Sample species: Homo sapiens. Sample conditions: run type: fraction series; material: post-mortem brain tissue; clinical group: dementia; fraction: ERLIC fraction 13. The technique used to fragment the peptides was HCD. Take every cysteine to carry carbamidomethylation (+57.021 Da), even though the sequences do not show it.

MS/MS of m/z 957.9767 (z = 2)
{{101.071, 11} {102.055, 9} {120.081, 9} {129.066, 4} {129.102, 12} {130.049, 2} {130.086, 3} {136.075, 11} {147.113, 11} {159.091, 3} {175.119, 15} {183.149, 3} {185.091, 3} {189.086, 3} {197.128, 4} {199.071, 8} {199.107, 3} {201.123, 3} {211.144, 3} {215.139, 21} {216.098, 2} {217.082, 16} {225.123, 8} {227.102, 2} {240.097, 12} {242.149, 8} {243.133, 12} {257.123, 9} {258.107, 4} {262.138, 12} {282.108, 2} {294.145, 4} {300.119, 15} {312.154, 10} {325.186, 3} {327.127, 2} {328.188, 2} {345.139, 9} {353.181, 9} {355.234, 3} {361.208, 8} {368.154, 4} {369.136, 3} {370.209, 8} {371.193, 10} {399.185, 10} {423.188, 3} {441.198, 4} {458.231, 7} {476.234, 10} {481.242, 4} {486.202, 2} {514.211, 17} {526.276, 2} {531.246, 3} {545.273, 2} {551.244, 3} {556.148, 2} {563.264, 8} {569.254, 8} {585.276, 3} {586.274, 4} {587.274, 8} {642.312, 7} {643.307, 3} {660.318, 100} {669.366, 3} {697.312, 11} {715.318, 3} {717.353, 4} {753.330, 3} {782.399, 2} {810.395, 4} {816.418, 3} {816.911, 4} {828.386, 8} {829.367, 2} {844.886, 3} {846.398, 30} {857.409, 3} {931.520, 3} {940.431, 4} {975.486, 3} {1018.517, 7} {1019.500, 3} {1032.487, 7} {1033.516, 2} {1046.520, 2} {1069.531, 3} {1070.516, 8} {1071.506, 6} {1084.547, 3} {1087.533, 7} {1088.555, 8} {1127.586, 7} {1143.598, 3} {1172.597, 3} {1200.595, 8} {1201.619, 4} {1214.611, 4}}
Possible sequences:
* ELSEQQLQLWPSDVDK | 99%
Modified residues: none; Intensity explained: 66%; Bond coverage: 11 of 15; Source protein: 2',3'-cyclic-nucleotide 3'-phosphodiesterase (CNP, P09543); Protein positions: 301-316; Taxon: Homo sapiens; Neutral mass: 1913.939 Da; Order taken from the database: E1-L2, S3-Q5, Q8-L9
What each peak is: 147.113 (y1), 262.138 (y2), 361.208 (y3), 476.234 (y4), 563.264 (y5), 660.318 (y6), 846.398 (y7), 1087.533 (y9), 243.133 (b2), 587.274 (b5), 715.318 (b6), 129.102 (y1-H2O), 130.086 (y1-NH3), 642.312 (y6-H2O), 828.386 (y7-H2O), 829.367 (y7-NH3), 1070.516 (y9-NH3), 225.123 (b2-H2O), 312.154 (b3-H2O), 441.198 (b4-H2O), 569.254 (b5-H2O), 697.312 (b6-H2O), 810.395 (b7-H2O), 102.055 (a1), 215.139 (a2), 185.091 (internal PS), 189.086 (internal SE-CO), 199.071 (internal SE-H2O), 201.123 (internal LS), 217.082 (internal SE), 240.097 (internal EQ-H2O), 242.149 (internal QL), 257.123 (internal QQ), 258.107 (internal EQ), 282.108 (internal PSD-H2O), 300.119 (internal PSD), 327.127 (internal SEQ-H2O), 345.139 (internal SEQ), 355.234 (internal LQL), 370.209 (internal QQL), 399.185 (internal PSDV), 514.211 (internal PSDVD), 101.071 (immonium Q), 159.091 (immonium W)